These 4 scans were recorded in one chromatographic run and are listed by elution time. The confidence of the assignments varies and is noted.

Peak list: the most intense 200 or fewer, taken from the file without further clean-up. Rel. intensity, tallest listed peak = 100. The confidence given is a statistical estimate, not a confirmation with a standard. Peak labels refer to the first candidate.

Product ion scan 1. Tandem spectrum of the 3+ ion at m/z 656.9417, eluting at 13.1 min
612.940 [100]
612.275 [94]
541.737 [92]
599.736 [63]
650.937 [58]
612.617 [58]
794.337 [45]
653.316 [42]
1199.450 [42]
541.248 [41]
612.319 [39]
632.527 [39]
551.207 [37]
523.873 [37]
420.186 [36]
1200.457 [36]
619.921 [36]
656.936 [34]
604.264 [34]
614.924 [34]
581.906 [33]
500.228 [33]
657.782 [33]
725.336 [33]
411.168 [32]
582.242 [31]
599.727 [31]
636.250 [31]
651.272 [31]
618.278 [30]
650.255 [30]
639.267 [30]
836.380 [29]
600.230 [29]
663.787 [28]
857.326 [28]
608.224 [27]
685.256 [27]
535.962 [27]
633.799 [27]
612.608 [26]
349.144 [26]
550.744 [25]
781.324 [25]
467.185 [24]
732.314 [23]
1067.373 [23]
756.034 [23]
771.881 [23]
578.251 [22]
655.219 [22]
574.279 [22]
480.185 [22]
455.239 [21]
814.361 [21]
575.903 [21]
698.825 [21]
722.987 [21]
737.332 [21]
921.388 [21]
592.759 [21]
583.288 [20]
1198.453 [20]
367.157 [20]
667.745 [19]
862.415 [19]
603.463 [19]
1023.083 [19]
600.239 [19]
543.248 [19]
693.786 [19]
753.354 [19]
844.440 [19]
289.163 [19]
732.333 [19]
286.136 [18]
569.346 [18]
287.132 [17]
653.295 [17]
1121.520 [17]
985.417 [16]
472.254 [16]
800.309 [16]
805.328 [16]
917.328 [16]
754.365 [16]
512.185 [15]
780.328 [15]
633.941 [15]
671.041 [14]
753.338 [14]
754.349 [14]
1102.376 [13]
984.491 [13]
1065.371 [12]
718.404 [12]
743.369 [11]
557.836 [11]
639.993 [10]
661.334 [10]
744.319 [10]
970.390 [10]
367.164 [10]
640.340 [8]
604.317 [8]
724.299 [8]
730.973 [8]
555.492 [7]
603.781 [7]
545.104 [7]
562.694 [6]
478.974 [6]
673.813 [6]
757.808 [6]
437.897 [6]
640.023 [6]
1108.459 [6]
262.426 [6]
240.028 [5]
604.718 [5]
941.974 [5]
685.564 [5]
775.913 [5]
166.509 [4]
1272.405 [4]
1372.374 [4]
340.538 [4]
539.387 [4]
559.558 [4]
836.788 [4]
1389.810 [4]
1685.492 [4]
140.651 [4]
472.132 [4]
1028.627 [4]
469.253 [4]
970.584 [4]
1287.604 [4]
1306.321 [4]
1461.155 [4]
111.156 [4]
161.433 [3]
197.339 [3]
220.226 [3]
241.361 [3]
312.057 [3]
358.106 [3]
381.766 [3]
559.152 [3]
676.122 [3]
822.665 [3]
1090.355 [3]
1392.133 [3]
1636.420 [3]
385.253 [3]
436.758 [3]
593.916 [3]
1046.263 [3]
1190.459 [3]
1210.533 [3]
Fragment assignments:
b4-17 367.164
y3 411.168
y4-18 480.185
y10-98^2+ 550.744
y9^2+ 551.207
y16^3+ 581.906
y16^3+ isotope 582.242
b6 583.288
y10^2+ 599.727
y10^2+ isotope 600.230
y11^2+ 650.255
precursor-18^3+ 650.937
precursor-18^3+ isotope 651.272
b7-17 653.295
y12-17^2+ 685.256
y12^2+ 693.786
y6 732.314
y14-98^2+ 744.319
b8-18 753.354
y13^2+ 757.808
b16-98^2+ 814.361
y10 1198.453
Best hit: QPASAQSTPSTT(+79.97)PHSS(+79.97)PK
Chance of being right: 50%
Runners-up: QPASAQSTPS(+79.97)TTPHSS(+79.97)PK, probability 10%; QPASAQSTPST(+79.97)TPHSS(+79.97)PK, probability 10%; QPASAQSTPSTT(+79.97)PHS(+79.97)SPK, probability 10%; other, probability 20%
The site of the modification is ambiguous.

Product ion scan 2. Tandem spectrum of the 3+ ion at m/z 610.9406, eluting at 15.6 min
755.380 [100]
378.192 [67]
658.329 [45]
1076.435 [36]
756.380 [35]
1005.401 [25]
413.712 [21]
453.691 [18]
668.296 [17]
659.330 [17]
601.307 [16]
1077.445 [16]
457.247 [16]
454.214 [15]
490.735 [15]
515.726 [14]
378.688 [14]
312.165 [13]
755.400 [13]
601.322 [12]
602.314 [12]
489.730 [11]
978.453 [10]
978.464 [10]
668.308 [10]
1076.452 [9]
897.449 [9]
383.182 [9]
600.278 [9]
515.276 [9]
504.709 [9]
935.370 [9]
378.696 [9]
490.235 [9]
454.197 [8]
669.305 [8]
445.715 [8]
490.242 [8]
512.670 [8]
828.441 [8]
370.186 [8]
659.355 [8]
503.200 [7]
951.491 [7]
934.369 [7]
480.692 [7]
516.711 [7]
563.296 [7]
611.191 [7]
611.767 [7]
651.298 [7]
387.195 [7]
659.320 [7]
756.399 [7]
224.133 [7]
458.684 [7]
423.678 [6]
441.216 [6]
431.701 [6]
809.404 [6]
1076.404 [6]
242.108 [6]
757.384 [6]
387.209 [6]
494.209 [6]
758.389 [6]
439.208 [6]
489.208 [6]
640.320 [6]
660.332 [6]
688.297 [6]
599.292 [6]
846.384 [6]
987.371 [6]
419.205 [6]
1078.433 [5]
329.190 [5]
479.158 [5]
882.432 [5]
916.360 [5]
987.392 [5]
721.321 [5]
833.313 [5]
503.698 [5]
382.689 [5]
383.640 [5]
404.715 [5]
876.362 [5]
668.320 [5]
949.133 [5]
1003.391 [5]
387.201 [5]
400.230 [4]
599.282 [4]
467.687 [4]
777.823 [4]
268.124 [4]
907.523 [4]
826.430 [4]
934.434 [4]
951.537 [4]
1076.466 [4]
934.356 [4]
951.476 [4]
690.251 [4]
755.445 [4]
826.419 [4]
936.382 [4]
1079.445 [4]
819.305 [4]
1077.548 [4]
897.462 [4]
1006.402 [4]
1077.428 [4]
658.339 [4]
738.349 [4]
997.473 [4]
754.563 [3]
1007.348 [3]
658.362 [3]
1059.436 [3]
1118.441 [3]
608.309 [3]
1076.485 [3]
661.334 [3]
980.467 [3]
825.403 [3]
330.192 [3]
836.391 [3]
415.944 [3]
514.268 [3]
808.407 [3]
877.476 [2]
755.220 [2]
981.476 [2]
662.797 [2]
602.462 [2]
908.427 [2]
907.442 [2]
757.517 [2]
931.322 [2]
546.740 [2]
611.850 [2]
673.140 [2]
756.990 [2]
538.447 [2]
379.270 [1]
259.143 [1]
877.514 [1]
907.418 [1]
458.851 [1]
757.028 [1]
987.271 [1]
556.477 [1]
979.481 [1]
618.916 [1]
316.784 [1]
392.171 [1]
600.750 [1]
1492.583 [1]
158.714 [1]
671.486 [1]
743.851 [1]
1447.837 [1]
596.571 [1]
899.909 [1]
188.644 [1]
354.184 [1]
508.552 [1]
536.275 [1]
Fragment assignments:
y3-17 312.165
y3 329.190
y9^2+ 378.192
y9^2+ isotope 378.696
b7-98^2+ 383.182
b6^2+ 383.640
b3 387.201
y4 400.230
y10-18^2+ 404.715
y10^2+ 413.712
b9-98^2+ 454.214
y5 457.247
b8-18^2+ 458.684
b8^2+ 467.687
b10-98^2+ 489.730
b10-98^2+ isotope 490.235
b9-18^2+ 494.209
b9^2+ 503.200
b9^2+ isotope 503.698
y6 514.268
b5 599.282
y7 601.307
y7 isotope 602.314
y8-18 640.320
y8 658.329
b6-98 668.296
b6-98 isotope 669.305
y9-17 738.349
y9 755.380
y9 isotope 756.380
y10-18 808.407
y10-17 809.404
y10 826.419
b8-98 836.391
y11 897.449
b9-98 907.418
b8-18 916.360
b8 934.369
y12-17 951.476
b10-98 978.464
b9-18 987.392
b9 1005.401
b9 isotope 1006.402
b10 1076.435
Best hit: TERPDS(+79.97)PAAAPGSGGAPGR
Chance of being right: 99%
Runners-up: -
Mass error: -3.2 ppm

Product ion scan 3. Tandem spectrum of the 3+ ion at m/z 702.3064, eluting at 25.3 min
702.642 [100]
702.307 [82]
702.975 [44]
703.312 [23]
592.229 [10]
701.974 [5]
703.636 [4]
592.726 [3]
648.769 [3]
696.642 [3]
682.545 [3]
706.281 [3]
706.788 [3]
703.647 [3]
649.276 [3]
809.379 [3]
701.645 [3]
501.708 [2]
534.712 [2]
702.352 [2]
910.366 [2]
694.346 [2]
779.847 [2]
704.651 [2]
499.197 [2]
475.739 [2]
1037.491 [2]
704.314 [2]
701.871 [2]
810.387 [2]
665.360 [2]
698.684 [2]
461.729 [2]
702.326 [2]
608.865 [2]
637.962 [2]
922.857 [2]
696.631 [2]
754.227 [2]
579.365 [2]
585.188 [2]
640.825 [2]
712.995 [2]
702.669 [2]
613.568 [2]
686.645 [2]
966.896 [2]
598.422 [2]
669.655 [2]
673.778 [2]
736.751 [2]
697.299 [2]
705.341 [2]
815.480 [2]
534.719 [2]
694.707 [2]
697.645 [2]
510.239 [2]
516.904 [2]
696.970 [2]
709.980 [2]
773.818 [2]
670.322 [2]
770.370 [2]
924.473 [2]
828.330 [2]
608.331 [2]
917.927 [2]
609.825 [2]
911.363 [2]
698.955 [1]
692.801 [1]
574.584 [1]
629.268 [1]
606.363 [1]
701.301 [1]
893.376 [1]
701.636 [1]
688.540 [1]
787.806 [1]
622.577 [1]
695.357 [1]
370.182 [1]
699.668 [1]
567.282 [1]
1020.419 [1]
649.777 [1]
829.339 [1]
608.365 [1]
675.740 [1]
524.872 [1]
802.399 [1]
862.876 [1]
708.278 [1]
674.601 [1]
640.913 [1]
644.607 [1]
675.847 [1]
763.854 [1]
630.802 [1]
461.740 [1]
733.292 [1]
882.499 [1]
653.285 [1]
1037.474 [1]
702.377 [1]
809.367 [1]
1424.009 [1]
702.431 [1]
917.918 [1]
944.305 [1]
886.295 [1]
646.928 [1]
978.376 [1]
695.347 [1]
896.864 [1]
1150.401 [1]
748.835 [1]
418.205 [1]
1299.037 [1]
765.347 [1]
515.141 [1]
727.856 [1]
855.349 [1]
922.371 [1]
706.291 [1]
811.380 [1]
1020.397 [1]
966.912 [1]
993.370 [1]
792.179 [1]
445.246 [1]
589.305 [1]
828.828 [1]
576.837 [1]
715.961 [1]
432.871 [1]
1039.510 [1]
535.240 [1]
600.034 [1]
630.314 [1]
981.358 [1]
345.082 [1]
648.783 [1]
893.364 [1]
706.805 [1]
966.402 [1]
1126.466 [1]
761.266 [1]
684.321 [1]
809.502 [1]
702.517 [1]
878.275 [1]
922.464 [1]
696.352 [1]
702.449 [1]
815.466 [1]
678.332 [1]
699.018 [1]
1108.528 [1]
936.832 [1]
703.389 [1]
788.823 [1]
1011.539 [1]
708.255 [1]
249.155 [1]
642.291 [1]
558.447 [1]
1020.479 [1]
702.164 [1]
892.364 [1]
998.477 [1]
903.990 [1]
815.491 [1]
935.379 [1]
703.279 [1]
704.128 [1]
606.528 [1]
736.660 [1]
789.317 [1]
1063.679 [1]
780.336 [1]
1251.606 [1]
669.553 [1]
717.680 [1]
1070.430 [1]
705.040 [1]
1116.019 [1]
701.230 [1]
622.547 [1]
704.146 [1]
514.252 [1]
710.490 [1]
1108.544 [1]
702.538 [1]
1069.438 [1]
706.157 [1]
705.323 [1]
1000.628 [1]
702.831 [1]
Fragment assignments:
y3 418.205
y7^2+ 461.740
b7^2+ 499.197
y8-18^2+ 510.239
y4-17 514.252
b8^2+ 534.719
b9^2+ 592.229
b9^2+ isotope 592.726
b10^2+ 648.769
b10^2+ isotope 649.276
b10^2+ 2nd isotope 649.777
b4 653.285
precursor-98^3+ 669.655
y5 694.346
y5 isotope 695.347
y5 2nd isotope 696.352
precursor-17^3+ 696.631
precursor-17^3+ isotope 696.970
precursor-17^3+ 2nd isotope 697.299
precursor^3+ 702.307
b11^2+ 706.281
b11^2+ isotope 706.788
b12^2+ 787.806
y6 809.379
y6 isotope 810.387
b14-18^2+ 892.364
y14^2+ 896.864
y7 922.464
y15-17^2+ 966.402
y15-17^2+ isotope 966.896
y15-17^2+ isotope 966.912
y8-17 1020.479
y8 1037.491
y9 1108.528
Best hit: RRPY(+79.97)NDDADIDYINER
Chance of being right: 99%
Runners-up: -
Mass error: -1.8 ppm

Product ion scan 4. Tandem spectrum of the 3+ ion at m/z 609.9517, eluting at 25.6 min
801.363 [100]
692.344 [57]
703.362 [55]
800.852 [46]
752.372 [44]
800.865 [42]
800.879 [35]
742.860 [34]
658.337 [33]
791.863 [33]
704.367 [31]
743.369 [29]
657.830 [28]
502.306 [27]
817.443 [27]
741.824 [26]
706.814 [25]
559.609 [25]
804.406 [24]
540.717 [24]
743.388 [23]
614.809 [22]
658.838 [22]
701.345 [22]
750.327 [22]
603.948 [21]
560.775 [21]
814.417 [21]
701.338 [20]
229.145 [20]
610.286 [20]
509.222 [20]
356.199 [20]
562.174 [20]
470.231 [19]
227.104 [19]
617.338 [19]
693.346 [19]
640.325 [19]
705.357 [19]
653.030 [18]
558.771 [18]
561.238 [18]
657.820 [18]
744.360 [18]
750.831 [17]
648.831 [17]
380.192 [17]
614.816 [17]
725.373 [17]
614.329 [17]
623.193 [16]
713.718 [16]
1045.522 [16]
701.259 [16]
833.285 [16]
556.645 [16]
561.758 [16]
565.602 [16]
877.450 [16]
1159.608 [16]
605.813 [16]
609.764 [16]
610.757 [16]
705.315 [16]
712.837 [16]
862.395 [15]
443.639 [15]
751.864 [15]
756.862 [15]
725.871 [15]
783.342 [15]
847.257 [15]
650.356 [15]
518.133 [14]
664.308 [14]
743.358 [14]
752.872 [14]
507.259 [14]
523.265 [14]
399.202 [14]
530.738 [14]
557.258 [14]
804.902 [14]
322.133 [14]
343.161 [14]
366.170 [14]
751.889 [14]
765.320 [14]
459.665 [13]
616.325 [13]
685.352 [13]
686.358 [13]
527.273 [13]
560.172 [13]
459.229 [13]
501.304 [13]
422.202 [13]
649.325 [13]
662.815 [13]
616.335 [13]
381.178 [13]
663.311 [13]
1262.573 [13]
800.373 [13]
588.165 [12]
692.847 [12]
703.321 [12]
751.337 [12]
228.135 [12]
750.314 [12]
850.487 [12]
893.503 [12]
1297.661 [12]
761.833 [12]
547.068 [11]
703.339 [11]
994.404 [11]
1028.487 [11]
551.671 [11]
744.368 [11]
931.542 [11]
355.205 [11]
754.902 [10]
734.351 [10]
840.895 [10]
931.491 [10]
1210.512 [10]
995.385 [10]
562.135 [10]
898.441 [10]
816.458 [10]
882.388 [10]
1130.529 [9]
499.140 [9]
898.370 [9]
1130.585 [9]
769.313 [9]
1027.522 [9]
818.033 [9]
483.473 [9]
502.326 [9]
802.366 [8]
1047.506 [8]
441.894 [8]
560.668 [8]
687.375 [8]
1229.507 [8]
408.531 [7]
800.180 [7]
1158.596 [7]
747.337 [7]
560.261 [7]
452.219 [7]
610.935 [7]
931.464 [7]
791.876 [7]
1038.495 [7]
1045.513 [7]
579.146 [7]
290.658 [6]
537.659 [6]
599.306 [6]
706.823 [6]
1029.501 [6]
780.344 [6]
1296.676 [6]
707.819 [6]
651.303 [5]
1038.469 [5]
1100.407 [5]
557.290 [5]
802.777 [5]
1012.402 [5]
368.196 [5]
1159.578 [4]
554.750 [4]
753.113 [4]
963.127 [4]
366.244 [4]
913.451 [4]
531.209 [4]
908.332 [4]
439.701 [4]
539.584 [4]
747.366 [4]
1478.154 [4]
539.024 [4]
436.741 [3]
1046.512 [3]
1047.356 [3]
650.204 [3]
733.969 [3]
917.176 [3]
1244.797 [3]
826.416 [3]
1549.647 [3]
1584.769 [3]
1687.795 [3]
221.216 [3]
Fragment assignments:
b2 228.135
LND internal 343.161
y3-18 355.205
y4 501.304
y9^2+ 523.265
y5-17 599.306
precursor-18^3+ 603.948
y11-17^2+ 614.809
y5 616.325
y12-98^2+ 657.830
y12-98^2+ isotope 658.337
y12-98^2+ 2nd isotope 658.838
b7-98 685.352
y13-98^2+ 701.345
y6 703.362
y6 isotope 704.367
y12^2+ 706.814
y13-17^2+ 741.824
y13^2+ 750.327
y13^2+ isotope 750.831
y13^2+ 2nd isotope 751.337
y14-98^2+ 751.864
b7-18 765.320
b7 783.342
y14-18^2+ 791.863
y14^2+ 800.865
y7 816.458
y8-18 913.451
y8 931.464
b9-18 994.404
b9-17 995.385
b9 1012.402
b10-98 1027.522
y9-17 1028.487
y9 1045.522
y10 1158.596
Best hit: NLTSS(+79.97)SLNDISDKPEK
Chance of being right: 50%
Runners-up: NLTSSS(+79.97)LNDISDKPEK, probability 40%; other, probability 10%
The site of the modification is ambiguous.

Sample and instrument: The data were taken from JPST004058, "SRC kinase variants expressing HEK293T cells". Taxonomy: Homo sapiens. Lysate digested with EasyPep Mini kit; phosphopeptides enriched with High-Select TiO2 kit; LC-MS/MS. Sample details: strain: HEK293T; material: cell lysate; extract: TiO2 phosphopeptide enrichment. The protease used was trypsin.